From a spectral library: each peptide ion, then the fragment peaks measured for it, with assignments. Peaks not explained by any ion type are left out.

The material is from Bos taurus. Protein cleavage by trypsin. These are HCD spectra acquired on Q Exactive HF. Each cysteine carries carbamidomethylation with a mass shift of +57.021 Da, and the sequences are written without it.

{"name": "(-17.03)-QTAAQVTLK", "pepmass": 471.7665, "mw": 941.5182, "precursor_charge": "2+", "mz_values": [147.1125, 260.1972, 266.1129, 355.1598, 361.2436, 460.3149, 588.3701, 659.4070], "intensity_values": [999, 307, 261, 196, 423, 291, 305, 352], "annotation": ["y1+", "y2+", "b3-H2O+", "b4+", "y3+", "y4+", "y5+", "y6+"]}
How sure: 99%

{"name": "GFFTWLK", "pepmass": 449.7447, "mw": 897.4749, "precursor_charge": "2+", "mz_values": [147.1131, 159.0917, 177.1022, 205.0971, 260.1394, 260.1956, 288.1342, 401.2151, 435.2032, 446.2758, 547.3215, 676.3768, 694.3911], "intensity_values": [124, 226, 999, 137, 36, 181, 74, 35, 83, 154, 145, 71, 344], "annotation": ["y1+", "immonium W", "a2+", "b2+", "internal TW-CO", "y2+", "internal TW", "internal TWL", "b4-H2O+", "y3+", "y4+", "y5-H2O+", "y5+"]}
How sure: 99%

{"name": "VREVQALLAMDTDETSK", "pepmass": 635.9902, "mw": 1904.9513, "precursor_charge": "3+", "mz_values": [147.1125, 612.3405, 680.3000, 683.3839, 795.3321, 796.4699, 926.3741, 980.5808, 997.4150, 1110.4902], "intensity_values": [283, 216, 231, 947, 478, 999, 460, 239, 575, 246], "annotation": ["y1+", "b5+", "y6+", "b6+", "y7+", "b7+", "y8+", "b9+", "y9+", "y10+"]}
How sure: 99%